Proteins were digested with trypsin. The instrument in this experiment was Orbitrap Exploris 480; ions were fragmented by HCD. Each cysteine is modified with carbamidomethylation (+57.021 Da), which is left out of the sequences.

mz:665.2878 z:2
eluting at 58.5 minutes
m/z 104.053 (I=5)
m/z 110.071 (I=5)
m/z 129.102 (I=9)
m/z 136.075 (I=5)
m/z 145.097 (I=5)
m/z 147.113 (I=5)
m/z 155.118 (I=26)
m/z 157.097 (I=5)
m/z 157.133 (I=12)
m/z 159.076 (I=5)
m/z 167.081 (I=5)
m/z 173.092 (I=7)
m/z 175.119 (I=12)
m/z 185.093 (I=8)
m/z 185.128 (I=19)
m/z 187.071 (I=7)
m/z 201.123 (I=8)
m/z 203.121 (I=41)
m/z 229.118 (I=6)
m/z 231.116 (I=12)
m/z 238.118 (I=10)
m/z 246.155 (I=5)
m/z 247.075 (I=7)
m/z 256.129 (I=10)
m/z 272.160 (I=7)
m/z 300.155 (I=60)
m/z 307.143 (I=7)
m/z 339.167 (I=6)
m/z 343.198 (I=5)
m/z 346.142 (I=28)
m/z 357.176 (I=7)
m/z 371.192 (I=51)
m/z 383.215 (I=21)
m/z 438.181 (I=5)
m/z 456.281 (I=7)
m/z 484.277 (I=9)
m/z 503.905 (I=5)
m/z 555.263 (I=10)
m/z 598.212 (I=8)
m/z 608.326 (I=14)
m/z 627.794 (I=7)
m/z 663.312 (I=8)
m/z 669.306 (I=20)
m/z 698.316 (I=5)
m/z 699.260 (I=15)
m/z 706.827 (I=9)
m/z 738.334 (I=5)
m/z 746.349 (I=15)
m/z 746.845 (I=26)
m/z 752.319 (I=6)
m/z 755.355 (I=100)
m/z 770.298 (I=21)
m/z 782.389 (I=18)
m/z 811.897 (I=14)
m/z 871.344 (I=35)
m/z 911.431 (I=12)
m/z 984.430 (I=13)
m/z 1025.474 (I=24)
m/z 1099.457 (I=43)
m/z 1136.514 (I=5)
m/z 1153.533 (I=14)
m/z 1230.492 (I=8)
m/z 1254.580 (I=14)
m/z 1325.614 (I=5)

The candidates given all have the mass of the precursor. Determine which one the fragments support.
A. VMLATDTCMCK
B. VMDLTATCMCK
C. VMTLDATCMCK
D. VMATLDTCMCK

Choose B, VMDLTATCMCK. The b and y ion matches total 8 for A, 12 for B, 9 for C and 8 for D.

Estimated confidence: 99%
Fragment annotation:
| m/z | ion |
|---|---|
| 147.113 | y1 |
| 307.143 | y2 |
| 438.181 | y3 |
| 598.212 | y4 |
| 699.260 | y5 |
| 770.298 | y6 |
| 871.344 | y7 |
| 984.430 | y8 |
| 1099.457 | y9 |
| 1230.492 | y10 |
| 231.116 | b2 |
| 346.142 | b3 |
| 129.102 | y1-H2O |
| 203.121 | a2 |
| 104.053 | imm. M |
Probably co-isolated: ADIALPSATQNELNGDHAR (3+), giving y1 175.119, b2 187.071, y2 246.155, b3 300.155, b4 371.192, y3 383.215, b5 484.277, y5 555.263, y6 669.306, y7 782.389, y8 911.431, y9 1025.474, y10 1153.533, y11 1254.580, y12 1325.614